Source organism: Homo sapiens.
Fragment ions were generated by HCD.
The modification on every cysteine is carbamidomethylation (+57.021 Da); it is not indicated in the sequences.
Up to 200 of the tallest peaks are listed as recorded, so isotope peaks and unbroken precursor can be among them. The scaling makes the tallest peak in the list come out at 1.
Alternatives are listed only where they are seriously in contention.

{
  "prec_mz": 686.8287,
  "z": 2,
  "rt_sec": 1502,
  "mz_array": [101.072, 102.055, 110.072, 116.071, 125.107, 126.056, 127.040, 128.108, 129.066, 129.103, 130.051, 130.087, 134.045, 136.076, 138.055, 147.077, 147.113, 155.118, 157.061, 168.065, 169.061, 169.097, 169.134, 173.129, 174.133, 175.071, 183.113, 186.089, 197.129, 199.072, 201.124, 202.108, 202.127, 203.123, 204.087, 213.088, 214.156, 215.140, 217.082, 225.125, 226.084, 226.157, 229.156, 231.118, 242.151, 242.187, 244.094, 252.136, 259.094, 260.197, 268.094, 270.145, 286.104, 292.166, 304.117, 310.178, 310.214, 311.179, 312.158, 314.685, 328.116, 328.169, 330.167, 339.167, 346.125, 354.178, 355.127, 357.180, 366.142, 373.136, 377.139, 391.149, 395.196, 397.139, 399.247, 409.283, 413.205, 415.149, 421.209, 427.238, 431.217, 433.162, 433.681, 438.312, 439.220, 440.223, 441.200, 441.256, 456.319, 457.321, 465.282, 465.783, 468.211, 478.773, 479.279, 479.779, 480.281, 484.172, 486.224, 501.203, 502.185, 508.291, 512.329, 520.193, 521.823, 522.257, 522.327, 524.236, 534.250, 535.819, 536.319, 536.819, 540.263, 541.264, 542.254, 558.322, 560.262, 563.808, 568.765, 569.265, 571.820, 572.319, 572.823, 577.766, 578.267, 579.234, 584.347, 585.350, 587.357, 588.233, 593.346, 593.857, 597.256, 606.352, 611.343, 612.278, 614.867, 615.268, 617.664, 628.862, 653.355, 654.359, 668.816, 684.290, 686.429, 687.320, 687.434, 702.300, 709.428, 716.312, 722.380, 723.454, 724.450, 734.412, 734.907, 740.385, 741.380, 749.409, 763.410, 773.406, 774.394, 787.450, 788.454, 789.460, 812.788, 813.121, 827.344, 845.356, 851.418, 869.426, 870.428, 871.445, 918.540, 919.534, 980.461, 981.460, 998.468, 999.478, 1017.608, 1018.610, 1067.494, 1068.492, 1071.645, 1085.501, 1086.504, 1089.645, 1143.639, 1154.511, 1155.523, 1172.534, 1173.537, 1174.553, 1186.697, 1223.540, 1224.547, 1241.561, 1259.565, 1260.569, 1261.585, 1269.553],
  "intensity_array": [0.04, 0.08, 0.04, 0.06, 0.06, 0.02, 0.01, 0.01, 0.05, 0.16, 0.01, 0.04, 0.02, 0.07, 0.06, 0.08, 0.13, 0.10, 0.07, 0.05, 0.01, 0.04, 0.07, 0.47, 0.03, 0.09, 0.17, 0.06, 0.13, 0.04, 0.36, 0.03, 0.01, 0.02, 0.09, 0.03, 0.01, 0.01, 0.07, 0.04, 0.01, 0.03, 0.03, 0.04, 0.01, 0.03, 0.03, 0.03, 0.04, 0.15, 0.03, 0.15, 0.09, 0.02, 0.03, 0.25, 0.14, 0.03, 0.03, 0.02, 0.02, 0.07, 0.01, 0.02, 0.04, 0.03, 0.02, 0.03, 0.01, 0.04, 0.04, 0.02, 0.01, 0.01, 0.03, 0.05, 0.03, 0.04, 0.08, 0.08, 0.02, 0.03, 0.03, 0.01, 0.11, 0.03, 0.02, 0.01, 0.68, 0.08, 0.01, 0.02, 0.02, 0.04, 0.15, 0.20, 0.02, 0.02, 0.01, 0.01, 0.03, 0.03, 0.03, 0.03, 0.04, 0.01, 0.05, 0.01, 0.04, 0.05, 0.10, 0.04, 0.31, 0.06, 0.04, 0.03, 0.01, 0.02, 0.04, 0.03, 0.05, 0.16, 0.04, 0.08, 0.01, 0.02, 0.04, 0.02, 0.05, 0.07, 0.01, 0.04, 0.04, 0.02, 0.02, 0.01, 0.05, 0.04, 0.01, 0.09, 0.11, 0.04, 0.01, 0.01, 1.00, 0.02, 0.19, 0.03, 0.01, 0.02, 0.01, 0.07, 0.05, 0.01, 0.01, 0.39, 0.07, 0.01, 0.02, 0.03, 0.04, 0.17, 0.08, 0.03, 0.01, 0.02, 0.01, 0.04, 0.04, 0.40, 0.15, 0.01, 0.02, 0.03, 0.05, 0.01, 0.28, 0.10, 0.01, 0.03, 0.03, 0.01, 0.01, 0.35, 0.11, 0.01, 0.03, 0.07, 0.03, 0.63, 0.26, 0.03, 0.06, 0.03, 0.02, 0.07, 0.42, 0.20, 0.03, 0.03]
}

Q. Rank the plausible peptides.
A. LSSSEESITEYK
Reliability: confident

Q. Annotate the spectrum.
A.
ion	m/z
imm(E)	102.055
y1-H2O	129.103
y1-NH3	130.087
imm(Y)	136.076
SS-CO internal	147.077
y1	147.113
SS-H2O internal	157.061
a2	173.129
a2 13C	174.133
SS internal	175.071
b2-H2O	183.113
IT-H2O internal	197.129
SE-H2O internal	199.072
b2	201.124
b2 13C	202.127
IT internal	215.140
SE internal	217.082
EE internal	259.094
b3-H2O	270.145
SSE-H2O internal	286.104
y2-H2O	292.166
SSE internal	304.117
y2	310.178
y2 13C	311.179
ESI-H2O internal	312.158
SEE-H2O internal	328.116
ESI internal	330.167
SEE internal	346.125
b4-H2O	357.180
SSSE internal	391.149
y3-H2O	421.209
ESIT internal	431.217
y3	439.220
y3 13C	440.223
b5-H2O	486.224
y4-H2O	522.257
y9-H2O²⁺	534.250
y4	540.263
y4 13C	541.264
y10-H2O²⁺	577.766
y10-H2O²⁺ 13C	578.267
b6-H2O	615.268
y5	653.355
y5 13C	654.359
b7-H2O	702.300
y6-H2O	722.380
y6	740.385
y7-H2O	851.418
y7	869.426
y7 13C	870.428
y8-H2O	980.461
y8-H2O 13C	981.460
y8	998.468
y8 13C	999.478
y9-H2O	1067.494
y9-H2O 13C	1068.492
y9	1085.501
y9 13C	1086.504
y10	1172.534
y10 13C	1173.537
y11-H2O	1241.561
y11	1259.565
y11 13C	1260.569

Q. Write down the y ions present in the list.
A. y1, y2, y3, y4, y5, y6, y7, y8, y9, y10 and y11.

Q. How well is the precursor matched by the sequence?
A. Calculated m/z: 686.8276; error: +1.7 ppm.

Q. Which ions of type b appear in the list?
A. b2.

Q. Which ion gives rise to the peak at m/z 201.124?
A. Assignment for m/z 201.124: b2, i.e. the first 2 residues (LS), charge 1+.